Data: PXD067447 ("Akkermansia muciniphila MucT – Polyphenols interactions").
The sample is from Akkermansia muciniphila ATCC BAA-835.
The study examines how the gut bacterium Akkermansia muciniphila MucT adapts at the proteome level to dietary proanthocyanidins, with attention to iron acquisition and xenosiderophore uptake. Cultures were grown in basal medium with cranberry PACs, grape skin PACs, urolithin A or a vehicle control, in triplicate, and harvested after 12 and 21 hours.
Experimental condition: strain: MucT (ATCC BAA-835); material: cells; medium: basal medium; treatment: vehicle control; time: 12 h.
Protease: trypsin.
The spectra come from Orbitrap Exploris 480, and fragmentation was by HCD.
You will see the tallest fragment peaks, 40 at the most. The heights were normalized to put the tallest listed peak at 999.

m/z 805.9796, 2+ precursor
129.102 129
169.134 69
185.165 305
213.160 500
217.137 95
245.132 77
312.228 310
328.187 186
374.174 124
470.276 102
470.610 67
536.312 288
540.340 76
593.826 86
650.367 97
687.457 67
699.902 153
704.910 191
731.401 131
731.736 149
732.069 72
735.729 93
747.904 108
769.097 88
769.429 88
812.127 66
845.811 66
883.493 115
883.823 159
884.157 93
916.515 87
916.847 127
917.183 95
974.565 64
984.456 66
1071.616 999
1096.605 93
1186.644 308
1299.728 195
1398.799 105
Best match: LVVLDPSAEGLRLTK
Est. probability: 90%
Close rivals: none close
Modifications: none; Monoisotopic mass: 1609.9403 Da; Bond coverage: 6 of 14; Source protein: Cell division protein FtsA (Amuc_1101, B2UR42); Protein positions: 21-35; Protein's organism: Akkermansia muciniphila; Neutral mass: 1609.945 Da
Interpreted peaks:
y1-H2O	129.102
a2	185.165
b2	213.160
b3	312.228
internal-VLD	328.187
y10++	536.312
b5	540.340
y11++	593.826
y12++	650.367
y6	687.457
y13++	699.902
y9	974.565
y10	1071.616
y11	1186.644
y12	1299.728
y13	1398.799